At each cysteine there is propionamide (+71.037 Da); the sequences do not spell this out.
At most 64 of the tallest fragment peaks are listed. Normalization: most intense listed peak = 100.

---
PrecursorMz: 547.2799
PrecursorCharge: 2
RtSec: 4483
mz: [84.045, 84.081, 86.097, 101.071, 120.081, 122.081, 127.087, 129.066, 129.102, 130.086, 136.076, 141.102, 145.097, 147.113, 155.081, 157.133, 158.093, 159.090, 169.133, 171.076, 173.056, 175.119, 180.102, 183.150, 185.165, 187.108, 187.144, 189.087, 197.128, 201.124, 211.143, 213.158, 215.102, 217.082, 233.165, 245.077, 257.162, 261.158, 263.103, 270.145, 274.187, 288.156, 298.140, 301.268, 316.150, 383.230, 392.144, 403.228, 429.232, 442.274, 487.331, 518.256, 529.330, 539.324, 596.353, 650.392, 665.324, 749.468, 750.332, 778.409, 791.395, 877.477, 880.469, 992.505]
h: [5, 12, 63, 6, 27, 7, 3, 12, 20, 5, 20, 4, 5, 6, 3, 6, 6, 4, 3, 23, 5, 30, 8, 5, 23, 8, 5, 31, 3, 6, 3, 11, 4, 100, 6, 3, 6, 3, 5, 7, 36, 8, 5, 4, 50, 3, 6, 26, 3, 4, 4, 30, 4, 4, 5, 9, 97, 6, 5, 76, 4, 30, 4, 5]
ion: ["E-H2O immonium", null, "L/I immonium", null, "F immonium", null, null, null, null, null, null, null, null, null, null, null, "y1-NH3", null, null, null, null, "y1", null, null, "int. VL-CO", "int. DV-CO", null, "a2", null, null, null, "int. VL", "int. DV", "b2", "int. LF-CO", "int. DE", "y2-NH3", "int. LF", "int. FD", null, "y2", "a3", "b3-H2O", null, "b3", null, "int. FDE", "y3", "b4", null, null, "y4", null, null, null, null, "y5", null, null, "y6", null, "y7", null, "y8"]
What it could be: {"TDVLFDEVR": "near certain"}
Precursor mass error: +0.1 ppm; Explained intensity: 75%; Bond coverage: 8 of 8; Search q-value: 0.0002; Precursor neutral mass: 1092.545 Da

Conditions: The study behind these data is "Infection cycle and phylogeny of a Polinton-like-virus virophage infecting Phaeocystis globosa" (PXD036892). The study isolates and characterises a virophage (PgVV-14T) that co-infects the alga Phaeocystis globosa together with the giant virus PgV-14T. Proteomics was done on purified viral particles, a virophage-only lysate, and infected versus control cells at early, middle and late infection (4, 6 and 8 h). Experimental condition: method: Q Exactive HF. Cleaved with trypsin. Spectra were acquired by HCD fragmentation.